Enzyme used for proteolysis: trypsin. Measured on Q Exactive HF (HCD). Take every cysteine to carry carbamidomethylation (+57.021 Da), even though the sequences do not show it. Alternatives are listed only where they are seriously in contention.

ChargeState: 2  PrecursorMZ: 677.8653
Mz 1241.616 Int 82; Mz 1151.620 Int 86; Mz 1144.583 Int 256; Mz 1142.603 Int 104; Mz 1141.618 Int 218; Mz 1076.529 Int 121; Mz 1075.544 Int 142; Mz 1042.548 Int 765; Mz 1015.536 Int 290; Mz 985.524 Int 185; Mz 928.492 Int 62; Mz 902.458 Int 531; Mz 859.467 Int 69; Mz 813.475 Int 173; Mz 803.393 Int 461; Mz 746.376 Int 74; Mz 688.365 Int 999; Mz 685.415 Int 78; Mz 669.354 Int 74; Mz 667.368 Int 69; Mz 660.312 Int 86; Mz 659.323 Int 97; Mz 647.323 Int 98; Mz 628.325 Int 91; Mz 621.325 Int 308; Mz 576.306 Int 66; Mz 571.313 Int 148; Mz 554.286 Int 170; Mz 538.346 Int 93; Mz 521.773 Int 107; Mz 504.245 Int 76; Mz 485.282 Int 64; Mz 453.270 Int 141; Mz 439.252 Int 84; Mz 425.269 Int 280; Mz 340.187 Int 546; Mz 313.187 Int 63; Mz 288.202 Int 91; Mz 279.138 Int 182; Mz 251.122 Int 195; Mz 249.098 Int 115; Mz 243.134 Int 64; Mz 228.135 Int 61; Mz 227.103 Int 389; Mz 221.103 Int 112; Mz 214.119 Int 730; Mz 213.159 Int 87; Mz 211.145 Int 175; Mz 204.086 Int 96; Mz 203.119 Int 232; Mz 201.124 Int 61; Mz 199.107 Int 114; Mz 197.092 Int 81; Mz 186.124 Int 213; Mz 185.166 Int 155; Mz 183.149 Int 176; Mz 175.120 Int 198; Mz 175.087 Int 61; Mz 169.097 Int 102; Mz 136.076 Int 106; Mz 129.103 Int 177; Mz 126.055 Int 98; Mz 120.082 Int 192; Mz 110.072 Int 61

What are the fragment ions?
175.12 [y1], 288.20 [y2], 425.27 [y3], 538.35 [y4], 685.42 [y5], 813.48 [y6], 928.49 [y7], 985.52 [y8], 1042.55 [y9], 521.77 [y9(2+)], 1141.62 [y10], 571.31 [y10(2+)], 628.33 [y11(2+)], 214.12 [b2], 313.19 [b3], 197.09 [b2-NH3], 186.12 [a2], 669.35 [precursor-NH3(2+)], 504.25 [DQFI internal], 110.07 [imm H], 120.08 [imm F]

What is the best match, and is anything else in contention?
1. VNVGGDQFIHLR, probability 99%

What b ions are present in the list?
b2 and b3.

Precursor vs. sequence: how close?
With a calculated m/z of 677.8649, the error comes to +0.5 ppm.

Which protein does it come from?
Cystatin-B (cst14b.1, A0A2R8QDV2), residues 60 to 71.

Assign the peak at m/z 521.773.
m/z 521.773 is assigned as y9(2+), that is, the last 9 residues (GGDQFIHLR), charge 2+.